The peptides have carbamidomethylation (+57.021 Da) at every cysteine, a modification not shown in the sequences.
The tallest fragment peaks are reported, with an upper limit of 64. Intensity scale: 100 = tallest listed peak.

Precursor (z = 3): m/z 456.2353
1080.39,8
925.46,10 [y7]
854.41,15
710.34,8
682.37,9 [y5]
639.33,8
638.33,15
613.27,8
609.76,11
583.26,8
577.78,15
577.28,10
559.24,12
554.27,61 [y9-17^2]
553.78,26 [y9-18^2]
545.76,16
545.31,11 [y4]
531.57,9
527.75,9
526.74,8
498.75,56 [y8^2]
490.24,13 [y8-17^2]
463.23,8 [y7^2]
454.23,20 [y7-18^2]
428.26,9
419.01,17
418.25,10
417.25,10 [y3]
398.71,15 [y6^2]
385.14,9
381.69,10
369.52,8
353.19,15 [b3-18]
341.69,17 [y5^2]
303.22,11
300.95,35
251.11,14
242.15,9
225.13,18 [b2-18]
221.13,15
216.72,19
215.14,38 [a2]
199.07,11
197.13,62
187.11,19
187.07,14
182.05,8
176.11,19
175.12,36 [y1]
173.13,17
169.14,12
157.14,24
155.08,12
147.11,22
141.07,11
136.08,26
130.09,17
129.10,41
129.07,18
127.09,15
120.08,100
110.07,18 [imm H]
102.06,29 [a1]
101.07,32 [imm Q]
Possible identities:
1) ELQAENHQLER	99%
Modifications: none
Formula: C56H91N19O21
Precursor error: +14.9 ppm
Matched intensity: 36%
Neutral mass: 1365.684 Da
Residues whose order the peaks leave open: E1-Q3, L9-E10

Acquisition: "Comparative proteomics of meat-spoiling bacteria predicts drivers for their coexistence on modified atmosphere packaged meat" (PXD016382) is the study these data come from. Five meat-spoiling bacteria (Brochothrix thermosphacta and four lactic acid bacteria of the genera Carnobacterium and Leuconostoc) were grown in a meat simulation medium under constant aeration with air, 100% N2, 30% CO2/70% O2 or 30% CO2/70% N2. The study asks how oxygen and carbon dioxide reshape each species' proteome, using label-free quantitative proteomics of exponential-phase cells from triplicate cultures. Recorded for this sample: material: bacterial cells; medium: meat simulation medium; time: exponential growth phase. Proteolysis was carried out with trypsin. Instrument: Q Exactive HF-X (fragmentation by HCD).